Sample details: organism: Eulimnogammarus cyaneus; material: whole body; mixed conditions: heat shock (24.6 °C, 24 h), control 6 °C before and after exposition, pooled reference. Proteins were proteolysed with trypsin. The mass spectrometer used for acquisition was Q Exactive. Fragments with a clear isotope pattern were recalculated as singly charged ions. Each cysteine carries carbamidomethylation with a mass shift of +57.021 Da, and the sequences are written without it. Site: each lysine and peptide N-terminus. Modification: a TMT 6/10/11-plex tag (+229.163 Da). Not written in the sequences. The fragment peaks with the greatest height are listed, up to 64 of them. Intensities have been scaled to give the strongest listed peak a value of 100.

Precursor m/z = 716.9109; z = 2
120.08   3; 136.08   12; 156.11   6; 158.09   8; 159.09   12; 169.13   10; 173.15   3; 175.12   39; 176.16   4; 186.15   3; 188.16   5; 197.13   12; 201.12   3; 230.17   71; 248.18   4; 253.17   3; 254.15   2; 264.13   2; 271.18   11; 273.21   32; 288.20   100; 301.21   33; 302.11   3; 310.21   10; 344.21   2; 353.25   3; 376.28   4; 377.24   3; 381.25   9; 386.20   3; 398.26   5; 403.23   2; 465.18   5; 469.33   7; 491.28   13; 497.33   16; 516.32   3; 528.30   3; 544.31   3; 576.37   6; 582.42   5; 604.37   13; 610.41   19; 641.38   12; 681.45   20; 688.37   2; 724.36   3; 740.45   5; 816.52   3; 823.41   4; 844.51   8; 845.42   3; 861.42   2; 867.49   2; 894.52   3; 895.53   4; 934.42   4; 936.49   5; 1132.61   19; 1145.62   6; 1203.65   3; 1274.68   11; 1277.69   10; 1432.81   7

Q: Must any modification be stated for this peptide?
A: Nope.

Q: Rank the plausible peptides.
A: APVLAYWDIR (confident)

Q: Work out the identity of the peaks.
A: 136.08 is Y immonium | 158.09 is y1-NH3 | 159.09 is W immonium | 169.13 is PV-CO internal | 175.12 is y1 | 197.13 is PV internal | 230.17 is tag ion | 271.18 is y2-NH3 | 273.21 is a1 | 288.20 is y2 | 301.21 is b1 | 302.11 is WD internal | 310.21 is PVL internal | 381.25 is PVLA internal | 386.20 is y3-NH3 | 398.26 is b2 | 403.23 is y3 | 465.18 is YWD internal | 469.33 is a3 | 497.33 is b3 | 544.31 is PVLAY internal | 582.42 is a4 | 610.41 is b4 | 681.45 is b5 | 816.52 is a6 | 823.41 is y6 | 844.51 is b6 | 936.49 is y7 | 1132.61 is y9 | 1145.62 is b8 | 1432.81 is precursor

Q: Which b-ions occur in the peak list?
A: b1, b2, b3, b4, b5, b6 and b8.

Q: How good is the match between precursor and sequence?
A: The mass error is -0.3 ppm, as the calculated m/z is 716.9111.